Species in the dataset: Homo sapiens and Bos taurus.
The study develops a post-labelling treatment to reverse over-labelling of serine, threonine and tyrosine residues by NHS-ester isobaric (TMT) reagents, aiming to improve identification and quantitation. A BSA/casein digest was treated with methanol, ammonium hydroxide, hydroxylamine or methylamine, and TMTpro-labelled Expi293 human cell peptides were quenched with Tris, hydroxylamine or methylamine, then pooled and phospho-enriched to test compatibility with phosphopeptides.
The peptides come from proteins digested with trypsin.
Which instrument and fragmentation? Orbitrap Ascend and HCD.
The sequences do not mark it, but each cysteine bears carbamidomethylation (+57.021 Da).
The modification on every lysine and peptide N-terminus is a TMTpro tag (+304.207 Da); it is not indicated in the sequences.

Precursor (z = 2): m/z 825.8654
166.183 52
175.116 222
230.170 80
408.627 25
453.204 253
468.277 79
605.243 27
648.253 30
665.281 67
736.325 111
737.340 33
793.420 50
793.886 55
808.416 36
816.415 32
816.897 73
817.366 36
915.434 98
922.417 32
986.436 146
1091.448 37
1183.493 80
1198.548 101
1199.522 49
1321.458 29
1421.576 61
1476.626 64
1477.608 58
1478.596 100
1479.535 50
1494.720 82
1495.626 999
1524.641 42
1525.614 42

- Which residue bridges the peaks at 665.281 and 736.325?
  The gap comes to 71.044. The residue that fits is alanine (A), residue mass 71.037.

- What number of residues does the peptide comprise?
  Peptide length = 11 residues.

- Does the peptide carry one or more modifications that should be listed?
  Nope.

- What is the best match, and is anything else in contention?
  YTCGEAPDYDR
Certainty: very high

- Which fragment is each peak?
  175.116 (y1), 453.204 (y3), 468.277 (b1), 648.253 (y5-NH3), 665.281 (y5), 736.325 (y6), 817.366 (p-NH3^2+), 915.434 (b5), 1198.548 (b8), 1476.626 (b10)

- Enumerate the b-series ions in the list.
  b1, b5, b8 and b10.

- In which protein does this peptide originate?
  Glutathione S-transferase Mu 3 (GSTM3, P21266, Homo sapiens), residues 37 to 47.

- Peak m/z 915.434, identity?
  The ion b5 accounts for m/z 915.434: the first 5 residues (YTCGE), charge 1+.

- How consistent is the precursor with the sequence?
  The calculated value is m/z 825.8731, and the resulting error is -9.3 ppm.